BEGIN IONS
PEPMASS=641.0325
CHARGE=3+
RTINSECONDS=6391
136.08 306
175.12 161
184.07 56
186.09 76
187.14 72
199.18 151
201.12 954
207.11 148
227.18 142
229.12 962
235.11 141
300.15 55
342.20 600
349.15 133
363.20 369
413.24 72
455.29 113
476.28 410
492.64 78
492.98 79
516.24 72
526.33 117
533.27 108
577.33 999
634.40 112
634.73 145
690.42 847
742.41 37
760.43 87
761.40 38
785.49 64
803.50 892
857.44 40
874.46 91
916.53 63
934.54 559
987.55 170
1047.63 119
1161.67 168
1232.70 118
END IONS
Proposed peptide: DLLLAYANLMLLTLSTR, very high
PTMs: none
Share of listed intensity explained: 90%
Bond coverage: 13 of 16
Protein match: E3 SUMO-protein ligase RanBP2 (Ranbp2, Q9ERU9)
Taxon: Mus musculus
Observed mass: 1920.076 Da
Order not shown by the fragments: D1-L2, A5-Y6, S15-T16
Peak identities:
136.08 → Imm-Y
175.12 → y1
186.09 → int(AN)
199.18 → int(LL-CO)
201.12 → a2
207.11 → int(AY-CO)
227.18 → int(LL)
229.12 → b2
235.11 → int(AY)
342.20 → b3
349.15 → int(YAN)
363.20 → y3
455.29 → b4
476.28 → y4
577.33 → y5
690.42 → y6
742.41 → b7-H2O
760.43 → b7
785.49 → y7-H2O
803.50 → y7
857.44 → b8-NH3
874.46 → b8
916.53 → y8-H2O
934.54 → y8
987.55 → b9
1047.63 → y9
1161.67 → y10
1232.70 → y11

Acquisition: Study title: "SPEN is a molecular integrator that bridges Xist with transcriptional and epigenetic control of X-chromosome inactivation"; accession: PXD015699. Species: Mus musculus. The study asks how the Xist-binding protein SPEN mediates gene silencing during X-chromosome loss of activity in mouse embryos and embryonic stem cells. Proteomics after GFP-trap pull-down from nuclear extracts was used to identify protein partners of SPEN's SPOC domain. Experimental condition: material: nuclear extract; extract: GFP-trap immunoprecipitate. For digestion, trypsin was used. Acquired on Q Exactive HF-X with HCD.